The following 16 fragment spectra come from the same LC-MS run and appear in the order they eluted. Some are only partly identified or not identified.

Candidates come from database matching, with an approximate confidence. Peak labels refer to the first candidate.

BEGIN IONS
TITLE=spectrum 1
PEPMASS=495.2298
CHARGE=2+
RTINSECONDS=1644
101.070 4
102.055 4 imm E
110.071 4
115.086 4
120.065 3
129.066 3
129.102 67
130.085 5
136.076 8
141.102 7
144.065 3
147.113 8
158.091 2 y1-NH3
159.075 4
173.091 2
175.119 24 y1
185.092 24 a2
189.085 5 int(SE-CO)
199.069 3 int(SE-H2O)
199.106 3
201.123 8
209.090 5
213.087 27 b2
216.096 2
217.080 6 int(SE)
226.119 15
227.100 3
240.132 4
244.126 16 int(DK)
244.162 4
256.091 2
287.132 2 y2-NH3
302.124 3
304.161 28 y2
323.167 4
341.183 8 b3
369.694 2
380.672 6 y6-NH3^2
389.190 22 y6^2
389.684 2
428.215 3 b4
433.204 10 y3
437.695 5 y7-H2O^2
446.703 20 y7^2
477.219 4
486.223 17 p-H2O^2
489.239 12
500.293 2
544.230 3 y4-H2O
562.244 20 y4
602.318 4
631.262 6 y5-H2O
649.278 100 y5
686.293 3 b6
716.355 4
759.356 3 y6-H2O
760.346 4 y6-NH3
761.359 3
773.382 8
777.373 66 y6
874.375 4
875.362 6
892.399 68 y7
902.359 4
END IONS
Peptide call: PDKSEEER [99%]
Peptide ends: one end was not made by the enzyme

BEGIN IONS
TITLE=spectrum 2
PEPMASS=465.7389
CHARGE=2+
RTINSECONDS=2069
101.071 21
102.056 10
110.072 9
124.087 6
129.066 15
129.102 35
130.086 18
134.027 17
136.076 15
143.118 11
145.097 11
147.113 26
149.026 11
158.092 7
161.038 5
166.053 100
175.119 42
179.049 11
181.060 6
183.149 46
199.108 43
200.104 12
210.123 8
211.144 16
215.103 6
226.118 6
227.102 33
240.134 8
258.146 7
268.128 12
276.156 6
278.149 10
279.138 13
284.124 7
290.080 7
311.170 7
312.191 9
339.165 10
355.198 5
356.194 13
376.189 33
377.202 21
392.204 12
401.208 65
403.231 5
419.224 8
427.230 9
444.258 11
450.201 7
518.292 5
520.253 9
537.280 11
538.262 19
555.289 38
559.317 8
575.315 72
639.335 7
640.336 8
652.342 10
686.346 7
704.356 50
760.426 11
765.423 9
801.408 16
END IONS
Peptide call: unassigned

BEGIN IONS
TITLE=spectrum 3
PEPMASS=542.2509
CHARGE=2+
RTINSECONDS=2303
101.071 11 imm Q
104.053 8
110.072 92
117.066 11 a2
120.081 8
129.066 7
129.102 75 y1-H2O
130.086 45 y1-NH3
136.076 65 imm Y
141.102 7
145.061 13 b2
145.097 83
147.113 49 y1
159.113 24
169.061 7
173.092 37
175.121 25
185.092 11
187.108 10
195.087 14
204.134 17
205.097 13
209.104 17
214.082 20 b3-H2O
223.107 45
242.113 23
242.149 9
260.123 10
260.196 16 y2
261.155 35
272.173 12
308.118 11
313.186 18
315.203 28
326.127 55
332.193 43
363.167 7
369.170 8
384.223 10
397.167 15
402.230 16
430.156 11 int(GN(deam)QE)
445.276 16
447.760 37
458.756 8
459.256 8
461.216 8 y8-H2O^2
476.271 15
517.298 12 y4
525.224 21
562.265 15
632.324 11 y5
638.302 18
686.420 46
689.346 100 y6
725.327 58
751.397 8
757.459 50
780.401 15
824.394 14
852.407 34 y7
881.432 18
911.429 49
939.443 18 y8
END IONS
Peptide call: GSSYGN(deam)QELK [95%]

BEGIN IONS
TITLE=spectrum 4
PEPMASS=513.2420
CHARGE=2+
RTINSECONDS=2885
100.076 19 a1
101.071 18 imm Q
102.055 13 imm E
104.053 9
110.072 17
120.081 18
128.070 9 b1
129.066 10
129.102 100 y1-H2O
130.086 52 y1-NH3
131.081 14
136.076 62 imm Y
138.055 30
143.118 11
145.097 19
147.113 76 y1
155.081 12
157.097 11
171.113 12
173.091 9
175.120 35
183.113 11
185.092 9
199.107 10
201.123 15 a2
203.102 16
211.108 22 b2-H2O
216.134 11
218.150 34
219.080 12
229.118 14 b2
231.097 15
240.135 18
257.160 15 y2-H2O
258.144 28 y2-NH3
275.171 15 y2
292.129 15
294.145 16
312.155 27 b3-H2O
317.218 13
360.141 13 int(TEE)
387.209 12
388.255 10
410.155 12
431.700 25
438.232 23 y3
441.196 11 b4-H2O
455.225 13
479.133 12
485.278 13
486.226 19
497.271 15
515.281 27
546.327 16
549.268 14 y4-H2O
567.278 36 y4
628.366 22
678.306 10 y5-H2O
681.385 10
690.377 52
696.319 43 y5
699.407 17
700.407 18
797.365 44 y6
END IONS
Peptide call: (fo)-VTTEEYQK [90%]

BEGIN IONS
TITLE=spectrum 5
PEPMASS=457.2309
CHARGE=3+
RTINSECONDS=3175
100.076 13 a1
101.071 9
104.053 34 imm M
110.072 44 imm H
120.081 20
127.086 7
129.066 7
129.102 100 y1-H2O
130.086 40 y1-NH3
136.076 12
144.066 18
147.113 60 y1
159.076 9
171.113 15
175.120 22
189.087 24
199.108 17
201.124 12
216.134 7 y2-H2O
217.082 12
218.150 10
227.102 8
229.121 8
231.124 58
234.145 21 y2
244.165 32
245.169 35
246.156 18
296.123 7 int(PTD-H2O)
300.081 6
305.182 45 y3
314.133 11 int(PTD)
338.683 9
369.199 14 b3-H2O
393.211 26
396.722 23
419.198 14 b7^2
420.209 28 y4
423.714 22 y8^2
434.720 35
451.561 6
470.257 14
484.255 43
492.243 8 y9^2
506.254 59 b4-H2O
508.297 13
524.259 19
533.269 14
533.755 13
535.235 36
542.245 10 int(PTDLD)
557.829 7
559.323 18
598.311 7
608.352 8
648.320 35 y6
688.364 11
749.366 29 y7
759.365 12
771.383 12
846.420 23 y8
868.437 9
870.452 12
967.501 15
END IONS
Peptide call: (fo)-VMKHPTDLDASK [80%]; else anything else [20%]

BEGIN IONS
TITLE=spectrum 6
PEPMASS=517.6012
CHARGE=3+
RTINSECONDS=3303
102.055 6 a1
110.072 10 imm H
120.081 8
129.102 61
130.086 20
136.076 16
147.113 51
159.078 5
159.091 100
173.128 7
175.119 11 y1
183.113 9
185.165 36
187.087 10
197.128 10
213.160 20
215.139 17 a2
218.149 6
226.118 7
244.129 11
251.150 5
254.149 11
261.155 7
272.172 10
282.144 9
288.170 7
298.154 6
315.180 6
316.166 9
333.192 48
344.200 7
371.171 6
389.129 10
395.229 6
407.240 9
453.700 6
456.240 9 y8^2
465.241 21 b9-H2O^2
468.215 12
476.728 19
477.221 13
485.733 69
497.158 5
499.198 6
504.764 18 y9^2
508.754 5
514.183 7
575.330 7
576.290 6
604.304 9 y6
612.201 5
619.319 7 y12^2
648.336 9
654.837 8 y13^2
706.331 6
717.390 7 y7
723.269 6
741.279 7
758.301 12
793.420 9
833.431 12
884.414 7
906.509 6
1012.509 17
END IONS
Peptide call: EIAGATPH(cam)ITAAEGR [40%]; else anything else [60%]

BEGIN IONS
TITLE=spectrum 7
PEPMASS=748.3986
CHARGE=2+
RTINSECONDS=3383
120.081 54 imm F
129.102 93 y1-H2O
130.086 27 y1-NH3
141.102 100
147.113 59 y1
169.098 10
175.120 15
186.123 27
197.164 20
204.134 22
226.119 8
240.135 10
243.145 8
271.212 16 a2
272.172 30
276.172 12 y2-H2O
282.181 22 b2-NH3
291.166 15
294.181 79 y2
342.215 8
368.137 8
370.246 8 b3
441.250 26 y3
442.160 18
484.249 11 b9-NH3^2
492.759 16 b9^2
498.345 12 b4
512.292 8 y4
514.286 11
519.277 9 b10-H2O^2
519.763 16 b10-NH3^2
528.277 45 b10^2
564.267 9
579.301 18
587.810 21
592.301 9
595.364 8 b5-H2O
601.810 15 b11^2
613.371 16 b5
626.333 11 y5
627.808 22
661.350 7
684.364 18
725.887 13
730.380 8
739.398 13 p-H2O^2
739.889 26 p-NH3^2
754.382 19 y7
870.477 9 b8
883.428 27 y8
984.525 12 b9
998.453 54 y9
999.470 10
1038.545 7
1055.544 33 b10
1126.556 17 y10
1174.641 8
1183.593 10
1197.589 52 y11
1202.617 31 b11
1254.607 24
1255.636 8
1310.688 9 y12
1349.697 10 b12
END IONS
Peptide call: K(cam)IAKDEGANAFFK [45%]; else (cam)-KIAKDEGANAFFK [30%]; else anything else [25%]

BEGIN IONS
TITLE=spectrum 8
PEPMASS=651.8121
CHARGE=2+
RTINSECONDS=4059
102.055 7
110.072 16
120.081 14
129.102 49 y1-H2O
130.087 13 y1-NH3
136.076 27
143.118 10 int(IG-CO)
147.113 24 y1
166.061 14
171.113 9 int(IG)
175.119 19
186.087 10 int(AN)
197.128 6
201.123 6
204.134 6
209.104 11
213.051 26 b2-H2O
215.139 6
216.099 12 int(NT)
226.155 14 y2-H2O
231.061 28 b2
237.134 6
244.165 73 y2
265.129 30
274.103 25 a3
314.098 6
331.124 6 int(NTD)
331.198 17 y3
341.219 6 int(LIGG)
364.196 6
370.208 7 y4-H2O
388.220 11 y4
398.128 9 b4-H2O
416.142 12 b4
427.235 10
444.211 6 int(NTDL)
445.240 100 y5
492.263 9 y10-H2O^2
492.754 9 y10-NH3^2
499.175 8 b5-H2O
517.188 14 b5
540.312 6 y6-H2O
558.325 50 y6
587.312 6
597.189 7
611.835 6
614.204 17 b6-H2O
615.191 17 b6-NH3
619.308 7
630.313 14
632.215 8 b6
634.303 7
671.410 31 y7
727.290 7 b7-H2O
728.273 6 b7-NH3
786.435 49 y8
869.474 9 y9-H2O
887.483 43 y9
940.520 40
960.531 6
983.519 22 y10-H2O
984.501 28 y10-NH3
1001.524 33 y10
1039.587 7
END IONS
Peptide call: (fo)-SDANTDLIGGSPK [80%]; else S(fo)DANTDLIGGSPK [5%]

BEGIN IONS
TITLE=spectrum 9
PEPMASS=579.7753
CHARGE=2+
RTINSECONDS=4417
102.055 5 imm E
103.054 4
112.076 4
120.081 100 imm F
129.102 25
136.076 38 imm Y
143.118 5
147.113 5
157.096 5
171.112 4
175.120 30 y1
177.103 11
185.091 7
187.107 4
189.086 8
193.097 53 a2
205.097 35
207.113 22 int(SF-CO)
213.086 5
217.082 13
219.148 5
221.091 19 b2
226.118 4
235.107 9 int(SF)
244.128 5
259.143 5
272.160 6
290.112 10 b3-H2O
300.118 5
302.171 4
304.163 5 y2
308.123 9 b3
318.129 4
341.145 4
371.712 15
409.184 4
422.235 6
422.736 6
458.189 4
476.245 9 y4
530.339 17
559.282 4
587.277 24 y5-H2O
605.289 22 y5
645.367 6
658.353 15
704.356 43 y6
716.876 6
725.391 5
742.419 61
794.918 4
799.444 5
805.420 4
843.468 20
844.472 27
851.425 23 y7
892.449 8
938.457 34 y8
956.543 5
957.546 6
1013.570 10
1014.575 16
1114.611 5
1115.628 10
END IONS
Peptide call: GYSFVT(fo)TAER [85%]; else GYSFVTT(fo)AER [5%]

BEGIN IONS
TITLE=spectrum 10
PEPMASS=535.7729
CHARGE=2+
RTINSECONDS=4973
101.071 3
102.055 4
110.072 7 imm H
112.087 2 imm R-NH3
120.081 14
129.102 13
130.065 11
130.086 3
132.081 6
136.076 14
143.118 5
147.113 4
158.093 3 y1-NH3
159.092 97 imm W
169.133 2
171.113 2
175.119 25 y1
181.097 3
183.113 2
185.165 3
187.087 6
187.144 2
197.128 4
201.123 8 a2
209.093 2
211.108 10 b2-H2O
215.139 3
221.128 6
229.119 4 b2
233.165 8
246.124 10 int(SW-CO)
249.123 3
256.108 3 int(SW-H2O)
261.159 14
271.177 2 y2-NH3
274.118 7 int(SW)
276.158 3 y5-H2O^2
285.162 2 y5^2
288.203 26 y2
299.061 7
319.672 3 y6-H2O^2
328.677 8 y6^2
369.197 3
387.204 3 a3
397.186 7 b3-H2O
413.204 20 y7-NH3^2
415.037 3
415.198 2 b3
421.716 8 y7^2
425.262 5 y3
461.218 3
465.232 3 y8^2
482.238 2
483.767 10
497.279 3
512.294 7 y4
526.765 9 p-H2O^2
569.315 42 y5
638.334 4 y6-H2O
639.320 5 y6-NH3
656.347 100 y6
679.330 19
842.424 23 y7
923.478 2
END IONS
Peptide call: (fo)-ISWSGSHLR [90%]

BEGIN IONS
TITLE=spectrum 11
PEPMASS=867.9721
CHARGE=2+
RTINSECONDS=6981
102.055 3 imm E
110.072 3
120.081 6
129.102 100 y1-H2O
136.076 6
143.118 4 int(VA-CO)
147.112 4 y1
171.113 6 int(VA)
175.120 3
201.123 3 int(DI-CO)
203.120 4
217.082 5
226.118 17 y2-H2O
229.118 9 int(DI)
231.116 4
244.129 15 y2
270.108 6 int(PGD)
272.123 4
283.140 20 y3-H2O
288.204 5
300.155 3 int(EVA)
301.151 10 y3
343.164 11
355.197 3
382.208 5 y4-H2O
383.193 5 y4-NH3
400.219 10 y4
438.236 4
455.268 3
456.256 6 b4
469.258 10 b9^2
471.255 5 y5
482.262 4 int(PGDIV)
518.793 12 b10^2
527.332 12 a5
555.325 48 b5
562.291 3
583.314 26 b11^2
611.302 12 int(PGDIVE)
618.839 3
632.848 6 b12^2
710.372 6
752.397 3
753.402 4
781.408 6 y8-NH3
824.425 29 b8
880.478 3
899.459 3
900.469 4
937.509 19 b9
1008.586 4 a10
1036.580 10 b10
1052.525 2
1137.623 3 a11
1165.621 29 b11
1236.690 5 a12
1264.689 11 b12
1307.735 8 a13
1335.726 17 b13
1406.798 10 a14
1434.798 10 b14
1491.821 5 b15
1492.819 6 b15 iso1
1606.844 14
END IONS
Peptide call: ARDIVPGDIVEVAVGD(-h2o)K [30%]; else anything else [70%]

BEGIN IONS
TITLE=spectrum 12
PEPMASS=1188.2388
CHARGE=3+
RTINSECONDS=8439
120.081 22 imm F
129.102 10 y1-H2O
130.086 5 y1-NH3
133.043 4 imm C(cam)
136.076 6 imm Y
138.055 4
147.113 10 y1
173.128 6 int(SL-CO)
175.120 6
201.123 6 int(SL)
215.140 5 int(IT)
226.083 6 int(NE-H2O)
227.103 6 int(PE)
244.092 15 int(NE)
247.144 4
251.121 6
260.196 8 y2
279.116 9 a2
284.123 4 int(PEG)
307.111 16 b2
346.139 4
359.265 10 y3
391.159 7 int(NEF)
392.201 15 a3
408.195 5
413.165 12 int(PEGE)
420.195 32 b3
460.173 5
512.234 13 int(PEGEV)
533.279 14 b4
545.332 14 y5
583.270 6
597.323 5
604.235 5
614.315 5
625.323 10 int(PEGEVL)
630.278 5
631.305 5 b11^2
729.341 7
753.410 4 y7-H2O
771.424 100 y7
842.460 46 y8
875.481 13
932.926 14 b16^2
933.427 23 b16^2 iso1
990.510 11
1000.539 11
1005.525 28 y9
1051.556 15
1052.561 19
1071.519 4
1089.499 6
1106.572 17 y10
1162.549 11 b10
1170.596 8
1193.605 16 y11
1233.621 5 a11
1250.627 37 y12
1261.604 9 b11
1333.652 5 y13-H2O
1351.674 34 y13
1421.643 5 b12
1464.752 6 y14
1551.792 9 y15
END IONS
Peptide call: (fo)-MFIIDKVDGDVC(cam)SLNEFSITGSTYAPEGEVLK [80%]; else anything else [20%]

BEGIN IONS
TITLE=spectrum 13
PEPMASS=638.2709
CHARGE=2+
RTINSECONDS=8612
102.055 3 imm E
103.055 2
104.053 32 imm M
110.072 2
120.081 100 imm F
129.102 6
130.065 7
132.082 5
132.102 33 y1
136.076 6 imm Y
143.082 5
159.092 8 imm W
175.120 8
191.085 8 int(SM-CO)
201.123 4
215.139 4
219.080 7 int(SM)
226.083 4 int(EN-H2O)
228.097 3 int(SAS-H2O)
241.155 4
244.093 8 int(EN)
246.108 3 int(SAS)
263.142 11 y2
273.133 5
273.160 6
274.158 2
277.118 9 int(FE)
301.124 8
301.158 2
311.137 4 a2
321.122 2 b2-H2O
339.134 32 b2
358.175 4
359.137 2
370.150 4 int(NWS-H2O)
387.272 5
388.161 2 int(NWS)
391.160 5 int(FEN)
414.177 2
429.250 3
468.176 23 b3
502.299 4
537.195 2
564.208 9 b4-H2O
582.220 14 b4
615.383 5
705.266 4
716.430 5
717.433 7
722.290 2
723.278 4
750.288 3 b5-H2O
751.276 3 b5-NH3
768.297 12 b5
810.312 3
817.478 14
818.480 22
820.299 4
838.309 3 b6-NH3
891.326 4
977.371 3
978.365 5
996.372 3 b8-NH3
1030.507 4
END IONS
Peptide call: (fo)-YFENWSASMI [85%]; else anything else [15%]

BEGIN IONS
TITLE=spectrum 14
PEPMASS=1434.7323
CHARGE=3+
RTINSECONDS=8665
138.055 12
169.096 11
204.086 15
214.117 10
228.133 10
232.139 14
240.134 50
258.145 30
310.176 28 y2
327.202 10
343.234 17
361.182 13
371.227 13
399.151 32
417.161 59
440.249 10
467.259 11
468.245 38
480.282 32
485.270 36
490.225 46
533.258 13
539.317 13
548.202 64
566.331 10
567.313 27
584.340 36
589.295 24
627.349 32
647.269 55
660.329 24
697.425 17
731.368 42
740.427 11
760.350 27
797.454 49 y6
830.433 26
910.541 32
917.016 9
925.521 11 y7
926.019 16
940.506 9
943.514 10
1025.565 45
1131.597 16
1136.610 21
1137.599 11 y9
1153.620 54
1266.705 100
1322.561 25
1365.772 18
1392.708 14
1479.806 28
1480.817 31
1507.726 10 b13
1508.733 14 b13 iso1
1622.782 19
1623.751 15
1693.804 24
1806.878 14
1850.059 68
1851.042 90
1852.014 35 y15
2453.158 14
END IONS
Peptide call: NAPGQYIQC(cam)FTVQPVLDEHPRFKN(deam)KPVPDQIINFYK [25%]; else N(deam)APGQYIQC(cam)FTVQPVLDEHPRFKNKPVPDQIINFYK [5%]; else NAPGQYIQ(deam)C(cam)FTVQPVLDEHPRFKNKPVPDQIINFYK [5%]; else NAPGQ(deam)YIQC(cam)FTVQPVLDEHPRFKNKPVPDQIINFYK [5%]; else anything else [60%]

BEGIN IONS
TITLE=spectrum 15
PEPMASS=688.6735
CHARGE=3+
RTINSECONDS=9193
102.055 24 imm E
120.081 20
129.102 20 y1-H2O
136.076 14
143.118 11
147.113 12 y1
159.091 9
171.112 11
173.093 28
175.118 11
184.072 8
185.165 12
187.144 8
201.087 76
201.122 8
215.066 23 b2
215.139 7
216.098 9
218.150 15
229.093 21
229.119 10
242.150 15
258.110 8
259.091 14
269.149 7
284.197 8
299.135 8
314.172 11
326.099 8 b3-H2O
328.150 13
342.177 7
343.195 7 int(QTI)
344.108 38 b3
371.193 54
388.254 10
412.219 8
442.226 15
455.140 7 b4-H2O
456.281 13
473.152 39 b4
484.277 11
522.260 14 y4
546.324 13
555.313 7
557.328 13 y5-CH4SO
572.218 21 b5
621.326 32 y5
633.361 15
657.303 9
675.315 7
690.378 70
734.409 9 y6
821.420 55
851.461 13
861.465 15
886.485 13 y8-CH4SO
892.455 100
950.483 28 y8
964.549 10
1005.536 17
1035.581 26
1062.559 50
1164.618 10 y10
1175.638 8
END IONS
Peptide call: (fo)-DAEEVISQTIDTIVDM(ox)IK [85%]; else anything else [15%]

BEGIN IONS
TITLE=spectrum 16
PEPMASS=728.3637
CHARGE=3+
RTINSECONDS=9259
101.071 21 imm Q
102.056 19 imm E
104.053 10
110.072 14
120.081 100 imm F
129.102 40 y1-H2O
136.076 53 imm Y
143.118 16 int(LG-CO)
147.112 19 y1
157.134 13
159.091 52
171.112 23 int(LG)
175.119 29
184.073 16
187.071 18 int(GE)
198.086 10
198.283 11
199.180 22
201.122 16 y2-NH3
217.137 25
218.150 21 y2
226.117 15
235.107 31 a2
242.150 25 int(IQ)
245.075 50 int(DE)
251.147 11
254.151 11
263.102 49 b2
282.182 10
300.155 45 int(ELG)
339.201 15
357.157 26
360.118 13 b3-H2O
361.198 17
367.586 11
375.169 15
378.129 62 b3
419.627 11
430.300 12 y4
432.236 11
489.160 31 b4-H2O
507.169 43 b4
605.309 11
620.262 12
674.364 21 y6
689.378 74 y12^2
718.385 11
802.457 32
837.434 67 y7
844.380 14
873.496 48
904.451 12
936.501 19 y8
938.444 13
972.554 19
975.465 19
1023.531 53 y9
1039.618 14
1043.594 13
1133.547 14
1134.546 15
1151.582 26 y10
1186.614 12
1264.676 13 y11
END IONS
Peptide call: (fo)-SFDELGEIIQSVYEDLVAK [60%]; else S(fo)FDELGEIIQSVYEDLVAK [25%]; else anything else [15%]

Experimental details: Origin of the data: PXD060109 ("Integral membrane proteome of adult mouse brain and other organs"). Origin (species): Mus musculus. Recorded for this sample: genotype: wild type; material: skeletal muscle; extract: integral membrane fraction (carbonate-extracted); time: adult. Enzyme: trypsin.